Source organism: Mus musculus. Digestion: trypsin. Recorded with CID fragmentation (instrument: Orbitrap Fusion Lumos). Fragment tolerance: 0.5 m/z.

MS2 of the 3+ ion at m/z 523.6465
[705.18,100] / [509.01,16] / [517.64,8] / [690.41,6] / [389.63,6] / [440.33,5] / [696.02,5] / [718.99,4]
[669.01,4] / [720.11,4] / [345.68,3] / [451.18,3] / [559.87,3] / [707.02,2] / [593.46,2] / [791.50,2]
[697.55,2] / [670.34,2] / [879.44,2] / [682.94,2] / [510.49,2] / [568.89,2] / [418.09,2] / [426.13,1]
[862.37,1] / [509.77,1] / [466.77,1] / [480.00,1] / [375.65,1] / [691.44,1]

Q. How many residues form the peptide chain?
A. Length: 9 residues.

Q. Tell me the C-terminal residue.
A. Lysine (K)

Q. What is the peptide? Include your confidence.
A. [+304.2071]-RTSETPAAK[+304.2071]
Match confidence: confident
Alternative assignments: -

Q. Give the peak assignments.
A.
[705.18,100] unassigned / [509.01,16] unassigned / [517.64,8] precursor-H2O³⁺ / [690.41,6] y(4) / [389.63,6] b(4)²⁺ / [440.33,5] b(5)²⁺ / [696.02,5] unassigned / [718.99,4] unassigned
[669.01,4] unassigned / [720.11,4] unassigned / [345.68,3] y(4)²⁺ / [451.18,3] y(1) / [559.87,3] b(8)²⁺ / [707.02,2] unassigned / [593.46,2] y(3) / [791.50,2] y(5)
[697.55,2] unassigned / [670.34,2] unassigned / [879.44,2] b(5) / [682.94,2] unassigned / [510.49,2] unassigned / [568.89,2] unassigned / [418.09,2] unassigned / [426.13,1] unassigned
[862.37,1] unassigned / [509.77,1] unassigned / [466.77,1] unassigned / [480.00,1] unassigned / [375.65,1] unassigned / [691.44,1] y(4) M+1

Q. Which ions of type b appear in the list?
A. b4, b5 and b8.

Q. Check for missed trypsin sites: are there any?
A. Yes; the enzyme missed 1, after R1.

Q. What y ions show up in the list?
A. y1, y3, y4 and y5.